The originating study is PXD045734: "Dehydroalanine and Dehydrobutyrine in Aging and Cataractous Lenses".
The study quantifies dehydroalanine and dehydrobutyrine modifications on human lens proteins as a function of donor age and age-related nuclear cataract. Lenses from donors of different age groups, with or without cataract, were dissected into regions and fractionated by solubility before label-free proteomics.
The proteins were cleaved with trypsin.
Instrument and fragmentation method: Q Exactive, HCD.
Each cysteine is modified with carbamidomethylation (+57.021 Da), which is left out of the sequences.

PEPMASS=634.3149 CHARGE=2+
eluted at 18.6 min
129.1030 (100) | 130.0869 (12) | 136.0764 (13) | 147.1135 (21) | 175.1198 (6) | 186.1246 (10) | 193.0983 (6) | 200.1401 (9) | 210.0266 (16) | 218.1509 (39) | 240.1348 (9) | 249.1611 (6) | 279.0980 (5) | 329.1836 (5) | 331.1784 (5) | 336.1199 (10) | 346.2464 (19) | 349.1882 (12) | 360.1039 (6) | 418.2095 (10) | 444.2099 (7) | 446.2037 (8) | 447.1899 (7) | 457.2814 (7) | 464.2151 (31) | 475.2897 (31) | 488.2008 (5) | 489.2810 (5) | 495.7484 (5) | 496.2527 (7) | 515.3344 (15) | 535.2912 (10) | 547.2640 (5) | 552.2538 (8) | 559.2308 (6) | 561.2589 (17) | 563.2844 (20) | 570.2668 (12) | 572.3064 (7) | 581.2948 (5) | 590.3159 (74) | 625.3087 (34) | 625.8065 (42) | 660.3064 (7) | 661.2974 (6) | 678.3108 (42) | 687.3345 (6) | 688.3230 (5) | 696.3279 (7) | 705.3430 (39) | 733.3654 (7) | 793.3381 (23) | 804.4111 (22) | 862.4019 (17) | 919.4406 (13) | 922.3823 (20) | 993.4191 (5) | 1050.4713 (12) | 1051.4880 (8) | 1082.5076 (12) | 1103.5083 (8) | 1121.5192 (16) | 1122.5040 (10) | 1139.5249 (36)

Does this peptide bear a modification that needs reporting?
Yes, the following: deamidation on N4 and deamidation on N6.

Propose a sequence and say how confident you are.
KGYN(deam)VN(deam)DEKAK
Reliability: confident, 99%

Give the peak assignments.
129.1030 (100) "y1-H2O+" | 130.0869 (12) "y1-NH3+" | 136.0764 (13) "Imm-Y" | 147.1135 (21) "y1+" | 175.1198 (6) "unknown" | 186.1246 (10) "b2+" | 193.0983 (6) "unknown" | 200.1401 (9) "y2-H2O+" | 210.0266 (16) "unknown" | 218.1509 (39) "y2+" | 240.1348 (9) "unknown" | 249.1611 (6) "unknown" | 279.0980 (5) "int. YN(deam)" | 329.1836 (5) "int. EKA" | 331.1784 (5) "b3-H2O+" | 336.1199 (10) "int. GYN(deam)" | 346.2464 (19) "y3+" | 349.1882 (12) "b3+" | 360.1039 (6) "int. N(deam)DE" | 418.2095 (10) "unknown" | 444.2099 (7) "int. DEKA" | 446.2037 (8) "b4-H2O+" | 447.1899 (7) "b4-NH3+" | 457.2814 (7) "y4-H2O+" | 464.2151 (31) "b4+" | 475.2897 (31) "y4+" | 488.2008 (5) "int. N(deam)DEK" | 489.2810 (5) "unknown" | 495.7484 (5) "unknown" | 496.2527 (7) "unknown" | 515.3344 (15) "unknown" | 535.2912 (10) "a5+" | 547.2640 (5) "unknown" | 552.2538 (8) "b10-H2O++" | 559.2308 (6) "unknown" | 561.2589 (17) "b10++" | 563.2844 (20) "b5+" | 570.2668 (12) "y10++" | 572.3064 (7) "y5-H2O+" | 581.2948 (5) "unknown" | 590.3159 (74) "y5+" | 625.3087 (34) "precursor-H2O++" | 625.8065 (42) "precursor-NH3++" | 660.3064 (7) "b6-H2O+" | 661.2974 (6) "unknown" | 678.3108 (42) "b6+" | 687.3345 (6) "y6-H2O+" | 688.3230 (5) "y6-NH3+" | 696.3279 (7) "unknown" | 705.3430 (39) "y6+" | 733.3654 (7) "unknown" | 793.3381 (23) "b7+" | 804.4111 (22) "y7+" | 862.4019 (17) "unknown" | 919.4406 (13) "y8+" | 922.3823 (20) "b8+" | 993.4191 (5) "unknown" | 1050.4713 (12) "b9+" | 1051.4880 (8) "unknown" | 1082.5076 (12) "y9+" | 1103.5083 (8) "b10-H2O+" | 1121.5192 (16) "b10+" | 1122.5040 (10) "y10-NH3+" | 1139.5249 (36) "y10+"